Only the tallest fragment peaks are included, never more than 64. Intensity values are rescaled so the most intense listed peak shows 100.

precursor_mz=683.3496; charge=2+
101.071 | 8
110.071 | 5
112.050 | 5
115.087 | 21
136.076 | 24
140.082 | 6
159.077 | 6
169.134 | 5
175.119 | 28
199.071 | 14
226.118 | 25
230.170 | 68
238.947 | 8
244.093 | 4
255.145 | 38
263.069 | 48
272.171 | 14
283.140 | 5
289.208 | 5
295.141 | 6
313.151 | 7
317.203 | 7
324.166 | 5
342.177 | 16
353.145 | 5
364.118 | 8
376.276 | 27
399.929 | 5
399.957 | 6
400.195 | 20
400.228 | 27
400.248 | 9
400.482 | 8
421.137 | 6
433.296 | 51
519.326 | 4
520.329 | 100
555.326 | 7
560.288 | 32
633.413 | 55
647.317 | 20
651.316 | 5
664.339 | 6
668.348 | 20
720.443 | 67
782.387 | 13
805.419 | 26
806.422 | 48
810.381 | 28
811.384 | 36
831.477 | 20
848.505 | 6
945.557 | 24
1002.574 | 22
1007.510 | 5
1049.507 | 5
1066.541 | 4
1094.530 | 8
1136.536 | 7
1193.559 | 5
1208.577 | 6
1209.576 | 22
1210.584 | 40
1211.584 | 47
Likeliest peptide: M(+15.99)DTGPQSLSGK(+229.16) (0.99)
Mods: oxidation on M1 and a TMT 6/10/11-plex tag on K11
Explained intensity: 44%
Backbone bonds with an ion: 9 of 10
Protein: General transcription factor IIF subunit 1 (Gtf2f1, Q6AY96)
Measured neutral mass: 1364.685 Da
Residues whose order the peaks leave open: M1-D2
Annotated peaks:
ion	m/z
y(1)	376.276
y(2)	433.296
y(3)	520.329
y(4)	633.413
y(5)	720.443
y(6)	848.505
y(7)	945.557
y(8)	1002.574
b(2)	263.069
b(3)	364.118
b(4)	421.137
y(6)-NH3	831.477
b(2)-CH4SO	199.071
internal GPQ	283.140
internal PQS-H2O	295.141
internal PQS	313.151
immonium Q	101.071
cleaved tag	230.170

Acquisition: The origin of the sample is Rattus norvegicus. Digest: trypsin. Fragmentation by HCD; spectra measured on Q Exactive.